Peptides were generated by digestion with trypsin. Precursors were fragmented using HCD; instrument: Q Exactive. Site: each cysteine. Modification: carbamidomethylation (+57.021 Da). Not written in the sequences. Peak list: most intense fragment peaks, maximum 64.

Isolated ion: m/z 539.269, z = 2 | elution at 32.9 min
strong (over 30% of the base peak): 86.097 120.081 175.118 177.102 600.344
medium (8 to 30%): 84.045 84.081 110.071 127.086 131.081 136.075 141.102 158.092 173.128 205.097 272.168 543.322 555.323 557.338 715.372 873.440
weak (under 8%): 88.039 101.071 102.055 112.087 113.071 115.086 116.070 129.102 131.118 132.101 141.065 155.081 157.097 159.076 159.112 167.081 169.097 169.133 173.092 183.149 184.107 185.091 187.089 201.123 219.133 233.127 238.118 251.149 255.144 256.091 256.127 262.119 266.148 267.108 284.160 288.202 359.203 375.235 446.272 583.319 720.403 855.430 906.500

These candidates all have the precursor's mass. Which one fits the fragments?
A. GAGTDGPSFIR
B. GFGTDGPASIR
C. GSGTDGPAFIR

Option B. How many b and y ions match? 2 for A, 11 for B and 2 for C.

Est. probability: 99%
Fragment ions:
- 86.097: imm L/I
- 88.039: imm D
- 112.087: imm R-NH3
- 120.081: imm F
- 127.086: internal-GP-CO
- 131.081: internal-GT-CO
- 141.065: internal-GT-H2O
- 141.102: internal-PA-CO
- 155.081: internal-GP
- 158.092: y1-NH3
- 159.076: internal-GT
- 169.097: internal-PA
- 173.128: internal-SI-CO
- 175.118: y1
- 177.102: a2
- 187.089: b2-H2O
- 201.123: internal-SI
- 205.097: b2
- 238.118: internal-PAS-H2O
- 256.127: internal-PAS
- 262.119: b3
- 272.168: y5++
- 288.202: y2
- 375.235: y3
- 446.272: y4
- 543.322: y5
- 583.319: y6-NH3
- 600.344: y6
- 715.372: y7
- 855.430: y9-H2O
- 873.440: y9